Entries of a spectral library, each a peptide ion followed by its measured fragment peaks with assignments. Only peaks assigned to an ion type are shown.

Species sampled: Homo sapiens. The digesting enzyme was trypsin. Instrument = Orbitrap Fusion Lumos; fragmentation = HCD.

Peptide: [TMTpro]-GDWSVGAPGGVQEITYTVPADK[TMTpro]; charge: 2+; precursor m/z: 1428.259
Mz:1879.009 | intensity:70 | label:y15 / Mz:1758.903 | intensity:25 | label:b15 /
Mz:1657.842 | intensity:30 | label:b14 / Mz:1544.764 | intensity:42 | label:b13 /
Mz:1415.726 | intensity:24 | label:b12 / Mz:1311.750 | intensity:39 | label:y9 /
Mz:1287.663 | intensity:48 | label:b11 / Mz:1198.661 | intensity:92 | label:y8 /
Mz:1188.588 | intensity:47 | label:b10 / Mz:1097.613 | intensity:67 | label:y7 /
Mz:977.499 | intensity:642 | label:b7 / Mz:959.485 | intensity:19 | label:b7-H2O /
Mz:949.505 | intensity:94 | label:a7 / Mz:934.551 | intensity:132 | label:y6 /
Mz:906.462 | intensity:195 | label:b6 / Mz:849.441 | intensity:190 | label:b5 /
Mz:833.504 | intensity:132 | label:y5 / Mz:831.431 | intensity:70 | label:b5-H2O /
Mz:821.444 | intensity:49 | label:a5 / Mz:750.373 | intensity:171 | label:b4 /
Mz:734.435 | intensity:1000 | label:y4 / Mz:732.362 | intensity:49 | label:b4-H2O /
Mz:663.342 | intensity:74 | label:b3 / Mz:568.271 | intensity:43 | label:int PGGVQE /
Mz:566.345 | intensity:95 | label:y2 / Mz:477.262 | intensity:137 | label:b2 /
Mz:451.319 | intensity:238 | label:y1 / Mz:362.235 | intensity:22 | label:b1 /
Mz:305.214 | intensity:39 | label:whole tag
Posterior probability: 99%

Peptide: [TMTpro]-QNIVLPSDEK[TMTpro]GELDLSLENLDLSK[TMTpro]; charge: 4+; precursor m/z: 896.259
Mz:1174.154 | intensity:160 | label:b16(2+) / Mz:1165.148 | intensity:116 | label:b16-H2O(2+) /
Mz:1130.636 | intensity:287 | label:b15(2+) / Mz:1122.630 | intensity:92 | label:y7 /
Mz:1074.094 | intensity:372 | label:b14(2+) / Mz:1016.579 | intensity:182 | label:b13(2+) /
Mz:993.588 | intensity:93 | label:y6 / Mz:960.039 | intensity:268 | label:b12(2+) /
Mz:879.544 | intensity:95 | label:y5 / Mz:872.552 | intensity:638 | label:b5 /
Mz:867.008 | intensity:215 | label:b10(2+) / Mz:766.462 | intensity:648 | label:y4 /
Mz:759.467 | intensity:624 | label:b4 / Mz:660.399 | intensity:361 | label:b3 /
Mz:651.435 | intensity:333 | label:y3 / Mz:547.315 | intensity:218 | label:b2 /
Mz:538.352 | intensity:872 | label:y2 / Mz:451.320 | intensity:1000 | label:y1 /
Mz:357.176 | intensity:79 | label:int LEN / Mz:305.214 | intensity:289 | label:whole tag /
Mz:228.134 | intensity:84 | label:int NI
Posterior probability: 99%

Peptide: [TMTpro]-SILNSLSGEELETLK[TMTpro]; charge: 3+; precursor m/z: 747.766
Mz:1334.709 | intensity:152 | label:b10 / Mz:1205.667 | intensity:111 | label:b9 /
Mz:1076.624 | intensity:55 | label:b8 / Mz:1036.619 | intensity:37 | label:y6 /
Mz:1019.604 | intensity:161 | label:b7 / Mz:1001.594 | intensity:40 | label:b7-H2O /
Mz:932.571 | intensity:281 | label:b6 / Mz:914.561 | intensity:84 | label:b6-H2O /
Mz:907.577 | intensity:99 | label:y5 / Mz:904.575 | intensity:37 | label:a6 /
Mz:819.488 | intensity:286 | label:b5 / Mz:801.478 | intensity:170 | label:b5-H2O /
Mz:794.493 | intensity:268 | label:y4 / Mz:791.494 | intensity:38 | label:a5 /
Mz:776.482 | intensity:110 | label:y4-H2O / Mz:732.457 | intensity:191 | label:b4 /
Mz:665.451 | intensity:335 | label:y3 / Mz:618.414 | intensity:202 | label:b3 /
Mz:564.403 | intensity:333 | label:y2 / Mz:505.329 | intensity:158 | label:b2 /
Mz:451.319 | intensity:1000 | label:y1 / Mz:403.145 | intensity:70 | label:int SGEE /
Mz:392.245 | intensity:56 | label:b1 / Mz:316.113 | intensity:51 | label:int GEE /
Mz:305.214 | intensity:53 | label:whole tag / Mz:274.103 | intensity:88 | label:int SGE /
Mz:259.092 | intensity:56 | label:int EE / Mz:243.133 | intensity:56 | label:int EL /
Mz:187.071 | intensity:62 | label:int GE
Posterior probability: 99%